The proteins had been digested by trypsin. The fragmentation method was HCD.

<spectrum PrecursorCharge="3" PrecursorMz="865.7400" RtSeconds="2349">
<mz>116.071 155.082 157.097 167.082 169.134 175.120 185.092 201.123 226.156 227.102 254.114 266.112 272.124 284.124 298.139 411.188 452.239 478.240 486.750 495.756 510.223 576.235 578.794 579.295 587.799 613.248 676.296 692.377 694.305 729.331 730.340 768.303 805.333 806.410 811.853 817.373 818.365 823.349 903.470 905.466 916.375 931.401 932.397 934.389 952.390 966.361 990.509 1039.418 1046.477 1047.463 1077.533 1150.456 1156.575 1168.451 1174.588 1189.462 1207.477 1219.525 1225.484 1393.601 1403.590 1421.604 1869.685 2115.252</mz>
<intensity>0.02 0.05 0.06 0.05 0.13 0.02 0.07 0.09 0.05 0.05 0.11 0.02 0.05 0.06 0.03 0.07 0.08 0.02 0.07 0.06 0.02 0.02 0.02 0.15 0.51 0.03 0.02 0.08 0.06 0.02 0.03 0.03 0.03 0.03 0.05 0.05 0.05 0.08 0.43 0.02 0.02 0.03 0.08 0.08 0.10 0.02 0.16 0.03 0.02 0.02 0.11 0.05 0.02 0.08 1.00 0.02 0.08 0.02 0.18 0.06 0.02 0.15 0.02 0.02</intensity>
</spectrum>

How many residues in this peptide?
It contains 25 residues.

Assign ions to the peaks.
internal GP 155.082 | a2+ 157.097 | b2-H2O+ 167.082 | y1+ 175.120 | b2+ 185.092 | internal PE 227.102 | internal PSS-H2O 254.114 | internal PEG-H2O 266.112 | internal PSS 272.124 | internal PEG 284.124 | b4+ 411.188 | y8++ 452.239 | y4+ 478.240 | y9-H2O++ 486.750 | y9++ 495.756 | internal PEGPE 510.223 | y11-H2O++ 578.794 | y5+ 579.295 | y11++ 587.799 | b7-H2O+ 676.296 | y6+ 692.377 | b7+ 694.305 | b8-H2O+ 805.333 | y7+ 806.410 | b8+ 823.349 | y8+ 903.470 | b9-H2O+ 934.389 | b9+ 952.390 | y9+ 990.509 | b10+ 1039.418 | y10+ 1077.533 | b11-H2O+ 1150.456 | y11-H2O+ 1156.575 | b11+ 1168.451 | y11+ 1174.588 | b12-H2O+ 1207.477 | b12+ 1225.484 | b14-H2O+ 1403.590 | b14+ 1421.604

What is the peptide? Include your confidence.
PSPEGPEEESEGPVPSSPNITMATR - 0.90

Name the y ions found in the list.
y1, y4, y5, y6, y7, y8, y9, y10 and y11.

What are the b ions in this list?
b2, b4, b7, b8, b9, b10, b11, b12 and b14.

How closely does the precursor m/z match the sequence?
Error in ppm: +6.8 (calculated m/z 865.7342).